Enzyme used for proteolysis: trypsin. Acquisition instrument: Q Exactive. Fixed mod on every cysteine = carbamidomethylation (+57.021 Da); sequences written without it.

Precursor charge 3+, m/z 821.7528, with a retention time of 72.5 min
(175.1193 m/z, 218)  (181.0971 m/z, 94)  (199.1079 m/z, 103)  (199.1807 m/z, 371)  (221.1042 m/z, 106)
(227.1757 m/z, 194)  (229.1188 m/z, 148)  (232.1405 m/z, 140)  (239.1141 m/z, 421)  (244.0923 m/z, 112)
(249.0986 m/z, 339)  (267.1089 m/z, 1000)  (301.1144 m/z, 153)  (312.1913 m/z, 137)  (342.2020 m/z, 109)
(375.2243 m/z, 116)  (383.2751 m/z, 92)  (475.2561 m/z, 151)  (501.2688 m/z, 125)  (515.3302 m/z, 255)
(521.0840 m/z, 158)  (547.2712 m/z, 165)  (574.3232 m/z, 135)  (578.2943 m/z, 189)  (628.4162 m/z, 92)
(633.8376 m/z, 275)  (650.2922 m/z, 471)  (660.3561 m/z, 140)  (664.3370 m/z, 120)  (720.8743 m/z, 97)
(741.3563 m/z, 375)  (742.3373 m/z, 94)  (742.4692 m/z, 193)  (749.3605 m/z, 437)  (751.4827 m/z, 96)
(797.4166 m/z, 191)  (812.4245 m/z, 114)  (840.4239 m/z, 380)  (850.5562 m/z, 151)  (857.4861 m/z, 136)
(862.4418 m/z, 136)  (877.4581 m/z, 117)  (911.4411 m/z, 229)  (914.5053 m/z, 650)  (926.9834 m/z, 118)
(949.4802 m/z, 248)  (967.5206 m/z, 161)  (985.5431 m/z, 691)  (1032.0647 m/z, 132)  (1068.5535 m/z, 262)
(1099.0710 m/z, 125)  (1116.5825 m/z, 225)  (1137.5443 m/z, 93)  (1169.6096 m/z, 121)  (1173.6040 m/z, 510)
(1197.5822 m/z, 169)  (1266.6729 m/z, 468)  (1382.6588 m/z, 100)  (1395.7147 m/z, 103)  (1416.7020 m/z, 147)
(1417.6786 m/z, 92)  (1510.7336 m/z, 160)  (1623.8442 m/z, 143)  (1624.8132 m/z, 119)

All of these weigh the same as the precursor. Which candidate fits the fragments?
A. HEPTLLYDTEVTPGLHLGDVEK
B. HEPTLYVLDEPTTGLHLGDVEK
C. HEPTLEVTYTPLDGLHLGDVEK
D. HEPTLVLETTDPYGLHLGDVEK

B.

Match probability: 0.99
Interpreted peaks: 375.22 -> y3, 547.27 -> y5, 660.36 -> y6, 797.42 -> y7, 967.52 -> y9, 1169.61 -> y11, 1266.67 -> y12, 633.84 -> y12^2, 1395.71 -> y13, 1510.73 -> y14, 812.42 -> y15^2, 1099.07 -> y20^2, 267.11 -> b2, 578.29 -> b5, 741.36 -> b6, 840.42 -> b7, 1197.58 -> b10, 475.26 -> y9-H2O^2, 249.10 -> b2-H2O, 239.11 -> a2, 181.10 -> PT-H2O internal, 199.11 -> PT internal, 229.12 -> LD internal, 312.19 -> PTL internal, 574.32 -> PTLYV internal